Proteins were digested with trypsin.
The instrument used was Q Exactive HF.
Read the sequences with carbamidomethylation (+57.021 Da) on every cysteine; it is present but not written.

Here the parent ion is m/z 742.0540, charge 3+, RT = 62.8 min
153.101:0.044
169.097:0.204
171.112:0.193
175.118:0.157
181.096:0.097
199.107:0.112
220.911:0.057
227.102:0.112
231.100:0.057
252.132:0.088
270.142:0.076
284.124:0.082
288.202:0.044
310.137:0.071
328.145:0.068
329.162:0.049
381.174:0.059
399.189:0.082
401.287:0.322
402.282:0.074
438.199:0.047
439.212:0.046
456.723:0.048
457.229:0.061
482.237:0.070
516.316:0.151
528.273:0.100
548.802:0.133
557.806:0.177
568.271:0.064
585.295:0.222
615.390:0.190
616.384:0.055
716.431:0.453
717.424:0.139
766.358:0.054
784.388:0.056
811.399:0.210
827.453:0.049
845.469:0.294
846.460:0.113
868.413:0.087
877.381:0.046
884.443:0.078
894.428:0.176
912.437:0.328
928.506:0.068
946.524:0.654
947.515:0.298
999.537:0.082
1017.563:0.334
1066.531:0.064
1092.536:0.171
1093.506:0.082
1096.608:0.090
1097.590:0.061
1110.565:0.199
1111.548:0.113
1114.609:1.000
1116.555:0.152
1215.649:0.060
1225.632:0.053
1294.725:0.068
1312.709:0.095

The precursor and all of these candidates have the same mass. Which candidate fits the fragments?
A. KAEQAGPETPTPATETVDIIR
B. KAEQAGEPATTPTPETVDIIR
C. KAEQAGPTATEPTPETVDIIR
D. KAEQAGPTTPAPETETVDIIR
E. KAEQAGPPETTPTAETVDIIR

Answer A: KAEQAGPETPTPATETVDIIR. Totals of matched b and y ions: 19 for A, 12 for B, 11 for C, 12 for D and 15 for E.

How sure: very high
Assignments:
- 1114.61: y10
- 946.52: y8
- 716.43: y6
- 1017.56: y9
- 912.44: b9
- 401.29: y3
- 845.47: y7
- 585.30: b6
- 811.40: b8
- 169.10: internal PA
- 171.11: internal TP-CO
- 615.39: y5
- 557.81: y10^2+
- 894.43: b9-H2O
- 1092.54: b11-H2O
- 175.12: y1
- 516.32: y4
- 548.80: y10-H2O^2+
- 227.10: internal PE
- 199.11: internal TP
- 528.27: b5
- 181.10: internal TP-H2O
- 1312.71: y12
- 1096.61: y10-H2O
- 252.13: internal TPA-H2O
- 399.19: internal PATE
- 1093.51: b11-NH3
- 999.54: y9-H2O
- 284.12: internal GPE
- 884.44: y17^2+
- 270.14: internal TPA
- 928.51: y8-H2O
- 1294.73: y12-H2O
- 568.27: b6-NH3
- 1097.59: y10-NH3
- 1215.65: y11
- 827.45: y7-H2O
- 456.72: b9^2+
- 288.20: y2